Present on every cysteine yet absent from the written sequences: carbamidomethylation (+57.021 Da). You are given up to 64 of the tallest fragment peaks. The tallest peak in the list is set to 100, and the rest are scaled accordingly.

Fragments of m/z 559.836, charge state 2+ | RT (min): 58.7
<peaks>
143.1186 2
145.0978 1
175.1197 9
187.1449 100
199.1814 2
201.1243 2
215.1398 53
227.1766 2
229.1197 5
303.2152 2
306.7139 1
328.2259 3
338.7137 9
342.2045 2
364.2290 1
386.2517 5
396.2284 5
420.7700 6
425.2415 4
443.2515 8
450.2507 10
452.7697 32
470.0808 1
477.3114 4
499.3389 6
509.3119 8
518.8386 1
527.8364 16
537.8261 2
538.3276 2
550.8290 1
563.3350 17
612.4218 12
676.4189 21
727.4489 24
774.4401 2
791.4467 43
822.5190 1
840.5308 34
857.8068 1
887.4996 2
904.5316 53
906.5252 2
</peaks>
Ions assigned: 175.12 y1; 187.14 a2; 199.18 int(LL-CO); 201.12 int(LD-CO); 215.14 b2; 227.18 int(LL); 229.12 int(LD); 303.22 y2; 306.71 y5-CH4SO 2+; 328.23 b3; 338.71 y5 2+; 342.20 int(LLD); 364.23 y6-CH4SO 2+; 386.25 y3-CH4SO; 396.23 y6 2+; 420.77 y7-CH4SO 2+; 425.24 b4-H2O; 443.25 b4; 450.25 y3; 452.77 y7 2+; 477.31 y8-CH4SO 2+; 499.34 y4-CH4SO; 509.31 y8 2+; 527.84 precursor-CH4SO 2+; 538.33 b5-H2O; 550.83 precursor-H2O 2+; 563.34 y4; 612.42 y5-CH4SO; 676.42 y5; 727.45 y6-CH4SO; 791.45 y6; 840.53 y7-CH4SO; 887.50 y7-NH3; 904.53 y7
Peptide call: TLLDLIM(+15.99)KR
Confidence: 99%
Formula: C49H91N13O14S; Intensity explained: 98%; Observed mass: 1117.657 Da; Residues whose order the peaks leave open: none

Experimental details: The sample comes from Homo sapiens. Frag. method: HCD.